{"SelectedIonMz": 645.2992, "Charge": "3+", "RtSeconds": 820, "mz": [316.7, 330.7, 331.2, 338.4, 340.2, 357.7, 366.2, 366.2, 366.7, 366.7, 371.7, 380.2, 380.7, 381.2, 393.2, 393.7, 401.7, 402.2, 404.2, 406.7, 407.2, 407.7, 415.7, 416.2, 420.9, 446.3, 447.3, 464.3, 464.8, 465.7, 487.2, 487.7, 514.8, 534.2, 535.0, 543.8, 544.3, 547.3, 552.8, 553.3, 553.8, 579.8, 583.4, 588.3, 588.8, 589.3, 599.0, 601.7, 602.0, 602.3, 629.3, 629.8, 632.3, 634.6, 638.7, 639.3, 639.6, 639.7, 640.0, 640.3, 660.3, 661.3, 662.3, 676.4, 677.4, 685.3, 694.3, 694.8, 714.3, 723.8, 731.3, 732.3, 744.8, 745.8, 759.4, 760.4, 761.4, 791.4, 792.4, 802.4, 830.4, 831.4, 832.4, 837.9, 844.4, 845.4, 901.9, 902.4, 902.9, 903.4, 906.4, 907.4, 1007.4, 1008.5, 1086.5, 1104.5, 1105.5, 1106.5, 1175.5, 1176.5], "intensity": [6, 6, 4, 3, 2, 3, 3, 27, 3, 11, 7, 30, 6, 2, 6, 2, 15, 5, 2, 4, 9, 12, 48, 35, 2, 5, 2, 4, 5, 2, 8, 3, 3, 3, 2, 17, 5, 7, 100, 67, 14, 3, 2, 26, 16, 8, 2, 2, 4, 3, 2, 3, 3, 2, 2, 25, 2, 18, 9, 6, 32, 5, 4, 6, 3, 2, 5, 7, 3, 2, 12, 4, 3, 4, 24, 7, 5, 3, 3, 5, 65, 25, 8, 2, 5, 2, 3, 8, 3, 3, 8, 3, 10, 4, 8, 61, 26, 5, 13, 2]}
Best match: SC(+57.02)RQQVAPTDDETGKEL - 99%
Modifications: carbamidomethylation on C2; Precursor mass error: -4.6 ppm; Intensity explained: 56%; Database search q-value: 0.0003; Source protein: Spectrin alpha chain, non-erythrocytic 1 (SPTAN1, Q13813); Location: 955-971; Protein's organism: Homo sapiens; Order not shown by the fragments: S1-R3, G14-E16
Peak assignments:
552.8 y10 2+
830.4 b7
1104.5 y10
415.7 b7 2+
660.3 b5
380.2 b6 2+
1105.5 y10 isotope
588.3 y11 2+
831.4 b7 isotope
639.3 prec-H2O 3+
759.4 b6
543.8 y10-H2O 2+
1175.5 y11
731.3 a6
1007.4 y9
906.4 y8
547.3 y5
760.4 b6 isotope
676.4 y6
446.3 y4
661.3 b5 isotope
694.3 b12 2+
464.3 b8 2+
1008.5 y9 isotope
514.8 b9 2+
791.4 y7
744.8 b13 2+
901.9 b16 2+
907.4 y8 isotope
677.4 y6 isotope
404.2 b3
1176.5 y11 isotope

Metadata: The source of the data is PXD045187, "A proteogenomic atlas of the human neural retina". Sample species: Homo sapiens. Sample details: material: neural retina; clinical group: healthy (no visual impairment). The sample was digested using chymotrypsin. For these measurements the instrument was timsTOF Pro 2. MS2 resolution: low (0.5 m/z tolerance).